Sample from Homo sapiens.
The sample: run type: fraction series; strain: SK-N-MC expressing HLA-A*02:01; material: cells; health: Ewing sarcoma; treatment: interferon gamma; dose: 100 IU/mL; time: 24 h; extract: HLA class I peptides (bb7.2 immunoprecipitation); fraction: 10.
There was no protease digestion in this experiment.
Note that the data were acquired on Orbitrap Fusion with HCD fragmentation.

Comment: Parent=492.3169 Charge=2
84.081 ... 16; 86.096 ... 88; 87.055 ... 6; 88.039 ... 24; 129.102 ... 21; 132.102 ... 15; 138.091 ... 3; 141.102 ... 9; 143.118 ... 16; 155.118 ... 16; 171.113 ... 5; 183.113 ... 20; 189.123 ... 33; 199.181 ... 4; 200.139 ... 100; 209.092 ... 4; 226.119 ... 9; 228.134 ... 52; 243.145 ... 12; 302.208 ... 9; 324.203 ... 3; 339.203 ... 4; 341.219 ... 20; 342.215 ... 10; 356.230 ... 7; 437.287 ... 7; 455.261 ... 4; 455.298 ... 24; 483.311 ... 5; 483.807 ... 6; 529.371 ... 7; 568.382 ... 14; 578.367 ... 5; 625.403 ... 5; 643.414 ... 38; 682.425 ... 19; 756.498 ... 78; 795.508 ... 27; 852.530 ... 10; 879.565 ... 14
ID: NLLNKVLGI
Assignment confidence: 0.99
Mods: none; Precursor mass error: +1.8 ppm; Intensity explained: 77%; Bond coverage: 6 of 8; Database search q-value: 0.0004; Organism: Homo sapiens; Observed mass: 982.619 Da
Annotation: 200.139 is a2, 86.096 is imm L/I, 756.498 is y7, 228.134 is b2, 643.414 is y6, 189.123 is y2, 795.508 is b7, 455.298 is internal LNKV, 341.219 is b3, 682.425 is b6, 84.081 is imm K-NH3, 132.102 is y1, 243.145 is internal NK, 852.530 is b8, 342.215 is internal NKV, 302.208 is y3, 356.230 is internal LNK, 529.371 is y5, 483.807 is prec-NH3 2+, 87.055 is a1, 171.113 is y2-H2O, 483.311 is prec-H2O 2+, 455.261 is b4